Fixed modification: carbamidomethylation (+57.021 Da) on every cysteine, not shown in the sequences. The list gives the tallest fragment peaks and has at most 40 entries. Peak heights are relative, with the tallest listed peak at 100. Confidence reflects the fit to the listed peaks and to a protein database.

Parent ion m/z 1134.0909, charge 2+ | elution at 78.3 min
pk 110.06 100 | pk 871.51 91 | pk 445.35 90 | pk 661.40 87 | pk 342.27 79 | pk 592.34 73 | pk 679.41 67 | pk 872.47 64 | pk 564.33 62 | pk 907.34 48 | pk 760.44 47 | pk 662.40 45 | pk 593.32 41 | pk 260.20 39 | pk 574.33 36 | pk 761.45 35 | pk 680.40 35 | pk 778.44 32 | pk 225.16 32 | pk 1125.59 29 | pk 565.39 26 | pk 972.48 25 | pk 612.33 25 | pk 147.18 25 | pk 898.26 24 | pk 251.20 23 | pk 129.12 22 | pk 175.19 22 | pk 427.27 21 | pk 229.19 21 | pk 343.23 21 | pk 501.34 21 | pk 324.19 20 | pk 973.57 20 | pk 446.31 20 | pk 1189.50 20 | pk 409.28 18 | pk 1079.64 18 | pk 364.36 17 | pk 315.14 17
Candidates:
#1 LDLLHSVTAESETPLSEGQLK (prob. 99%)
Mods: none
Calculated monoisotopic mass: 2266.1693 Da
Error: -0.9 ppm
Share of listed intensity explained: 75%
Bonds covered: 14 of 20
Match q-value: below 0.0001
Ion assignments:
| m/z | ion |
|---|---|
| 147.18 | y1 |
| 260.20 | y2 |
| 445.35 | y4 |
| 574.33 | y5 |
| 661.40 | y6 |
| 871.51 | y8 |
| 972.48 | y9 |
| 907.34 | y17++ |
| 229.19 | b2 |
| 342.27 | b3 |
| 592.34 | b5 |
| 679.41 | b6 |
| 778.44 | b7 |
| 1079.64 | b10 |
| 129.12 | y1-H2O |
| 324.19 | b3-H2O |
| 760.44 | b7-H2O |
| 564.33 | a5 |
| 427.27 | a4 or y4-H2O |
| 110.06 | imm H |
| 446.31 | y4 13C |
| 662.40 | y6 13C |
| 680.40 | b6 13C |
| 872.47 | y8 13C |

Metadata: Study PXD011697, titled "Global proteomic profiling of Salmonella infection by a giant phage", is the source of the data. Proteins were subjected to digestion with trypsin. The mass spectrometer was Orbitrap Fusion Lumos. Expect fragment mass errors of up to 0.5 m/z.